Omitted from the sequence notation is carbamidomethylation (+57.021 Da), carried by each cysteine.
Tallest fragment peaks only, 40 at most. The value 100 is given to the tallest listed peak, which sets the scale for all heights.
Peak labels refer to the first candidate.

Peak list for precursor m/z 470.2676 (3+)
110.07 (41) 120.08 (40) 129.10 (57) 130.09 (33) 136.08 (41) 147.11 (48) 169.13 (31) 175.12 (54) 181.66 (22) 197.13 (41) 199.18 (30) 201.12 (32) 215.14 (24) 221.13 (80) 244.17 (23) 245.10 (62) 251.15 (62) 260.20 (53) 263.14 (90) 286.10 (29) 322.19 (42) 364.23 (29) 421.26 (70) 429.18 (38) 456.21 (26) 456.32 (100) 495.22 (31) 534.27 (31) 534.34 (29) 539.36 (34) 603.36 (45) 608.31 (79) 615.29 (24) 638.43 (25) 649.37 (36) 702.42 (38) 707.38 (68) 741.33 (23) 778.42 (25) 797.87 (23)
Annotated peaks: 147.11 [y1+], 260.20 [y2+], 456.32 [y4+], 603.36 [y5+], 702.42 [y6+], 251.15 [b2+], 364.23 [b3+], 608.31 [b5+], 707.38 [b6+], 129.10 [y1-H2O+], 130.09 [y1-NH3+], 539.36 [y5-CH4SO+], 495.22 [internal-HLDE], 110.07 [Imm-H]
ID: IHLDEVVM[Oxidation]PVLK (firm)
Formula: C64H109N15O18S
Share of listed intensity explained: 42%
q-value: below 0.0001

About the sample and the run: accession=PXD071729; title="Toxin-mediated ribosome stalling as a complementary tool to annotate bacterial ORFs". The origin of the sample is Mycobacterium tuberculosis H37Rv. enzyme=trypsin. Analysis was carried out on Orbitrap Eclipse.